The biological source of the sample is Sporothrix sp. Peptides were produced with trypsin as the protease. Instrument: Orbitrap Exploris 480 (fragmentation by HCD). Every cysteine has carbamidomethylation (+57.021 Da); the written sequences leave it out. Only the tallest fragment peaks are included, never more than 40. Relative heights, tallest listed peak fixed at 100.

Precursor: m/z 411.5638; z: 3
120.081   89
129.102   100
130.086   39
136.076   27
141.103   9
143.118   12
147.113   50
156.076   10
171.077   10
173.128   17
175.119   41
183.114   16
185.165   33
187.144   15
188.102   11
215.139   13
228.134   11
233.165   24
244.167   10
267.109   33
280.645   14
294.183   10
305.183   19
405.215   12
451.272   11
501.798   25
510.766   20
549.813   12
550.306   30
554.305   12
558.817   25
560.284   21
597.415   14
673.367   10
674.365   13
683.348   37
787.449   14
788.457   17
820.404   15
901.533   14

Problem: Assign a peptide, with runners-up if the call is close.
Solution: {"VISLHEEHIR": 0.99}

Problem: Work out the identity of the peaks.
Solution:
y1: 175.119
a2: 185.165
y8^2: 510.766
y4: 554.305
y5: 683.348
y6: 820.404